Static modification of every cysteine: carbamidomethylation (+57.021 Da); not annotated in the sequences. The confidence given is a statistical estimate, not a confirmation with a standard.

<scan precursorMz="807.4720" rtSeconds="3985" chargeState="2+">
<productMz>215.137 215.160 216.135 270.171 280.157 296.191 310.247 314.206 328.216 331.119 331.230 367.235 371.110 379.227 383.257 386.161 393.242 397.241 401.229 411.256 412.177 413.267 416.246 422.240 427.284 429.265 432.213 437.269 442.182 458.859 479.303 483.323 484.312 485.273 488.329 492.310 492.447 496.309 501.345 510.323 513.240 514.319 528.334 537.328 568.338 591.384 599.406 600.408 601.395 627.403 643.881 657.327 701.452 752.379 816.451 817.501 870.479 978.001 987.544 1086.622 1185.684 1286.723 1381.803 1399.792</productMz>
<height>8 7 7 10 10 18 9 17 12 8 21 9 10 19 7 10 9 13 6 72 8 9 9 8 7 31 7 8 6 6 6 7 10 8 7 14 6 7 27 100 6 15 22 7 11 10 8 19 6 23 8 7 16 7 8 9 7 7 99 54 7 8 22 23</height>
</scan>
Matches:
1) TIITVVGNDTVGIIAK (confidence 0.99)
Precursor error: -6.5 ppm
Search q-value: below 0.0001
Neutral mass: 1612.929 Da
Order not shown by the fragments: T1-I2, G7-D9, G12-I13, I14-K16
Fragment assignments: 331.230 = y3, 501.345 = y5, 600.408 = y6, 701.452 = y7, 987.544 = y10, 1086.622 = y11, 1185.684 = y12, 1286.723 = y13, 643.881 = y13^2, 1399.792 = y14, 215.137 = b2, 328.216 = b3, 429.265 = b4, 528.334 = b5, 627.403 = b6, 314.206 = y3-NH3, 427.284 = y4-NH3, 484.312 = y5-NH3, 485.273 = y10-H2O^2, 1381.803 = y14-H2O, 411.256 = b4-H2O, 510.323 = b5-H2O, 599.406 = a6, 386.161 = int. VGND

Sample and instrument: Digestion was done with trypsin.